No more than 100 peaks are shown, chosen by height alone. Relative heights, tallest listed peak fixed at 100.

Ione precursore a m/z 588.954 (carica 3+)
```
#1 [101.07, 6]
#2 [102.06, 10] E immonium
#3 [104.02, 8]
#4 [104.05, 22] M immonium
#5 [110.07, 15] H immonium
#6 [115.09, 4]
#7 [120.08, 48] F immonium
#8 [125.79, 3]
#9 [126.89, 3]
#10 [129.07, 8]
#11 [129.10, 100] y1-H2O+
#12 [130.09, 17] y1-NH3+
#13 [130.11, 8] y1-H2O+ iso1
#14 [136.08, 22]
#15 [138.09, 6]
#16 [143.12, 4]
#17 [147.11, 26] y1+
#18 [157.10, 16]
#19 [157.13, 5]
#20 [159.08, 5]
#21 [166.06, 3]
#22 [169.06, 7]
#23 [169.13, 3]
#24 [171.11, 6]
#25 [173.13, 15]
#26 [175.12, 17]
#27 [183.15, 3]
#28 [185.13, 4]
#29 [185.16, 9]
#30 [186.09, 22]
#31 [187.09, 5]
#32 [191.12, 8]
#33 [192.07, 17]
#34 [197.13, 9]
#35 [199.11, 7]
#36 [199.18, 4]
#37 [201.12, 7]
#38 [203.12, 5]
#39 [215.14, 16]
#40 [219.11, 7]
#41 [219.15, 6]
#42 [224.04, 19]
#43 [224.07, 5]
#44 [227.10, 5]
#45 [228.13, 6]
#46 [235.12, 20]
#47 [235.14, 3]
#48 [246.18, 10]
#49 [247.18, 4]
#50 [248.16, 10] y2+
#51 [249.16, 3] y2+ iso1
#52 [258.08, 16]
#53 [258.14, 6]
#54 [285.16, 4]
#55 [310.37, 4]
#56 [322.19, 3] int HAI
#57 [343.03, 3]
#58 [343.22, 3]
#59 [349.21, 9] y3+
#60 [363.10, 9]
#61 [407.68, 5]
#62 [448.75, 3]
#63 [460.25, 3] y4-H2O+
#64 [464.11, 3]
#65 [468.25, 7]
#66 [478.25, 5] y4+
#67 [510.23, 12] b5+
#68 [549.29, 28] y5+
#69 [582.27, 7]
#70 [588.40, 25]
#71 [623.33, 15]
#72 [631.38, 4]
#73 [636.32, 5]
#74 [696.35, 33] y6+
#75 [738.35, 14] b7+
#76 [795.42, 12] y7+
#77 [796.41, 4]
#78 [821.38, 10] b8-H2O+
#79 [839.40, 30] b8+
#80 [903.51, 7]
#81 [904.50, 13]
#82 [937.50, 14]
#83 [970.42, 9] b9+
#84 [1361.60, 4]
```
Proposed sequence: VSDHAIDTMVFAETTK - very strong
Modifications: none; Calculated mass: 1763.8400 Da; Explained intensity: 46%; Bonds covered: 10 of 15; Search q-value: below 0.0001; From protein: Uronate isomerase (uxaC, O34808); Protein positions: 235-250; Organism: Bacillus subtilis; Observed mass: 1763.840 Da; Order not fixed by the main ion series: V1-A5, I6-D7

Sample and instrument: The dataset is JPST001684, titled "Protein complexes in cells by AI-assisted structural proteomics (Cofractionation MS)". The sample was prepared from Bacillus subtilis subsp. subtilis str. 168. Recorded for this sample: strain: 168. Proteins were proteolysed with trypsin. Instrument: Q Exactive.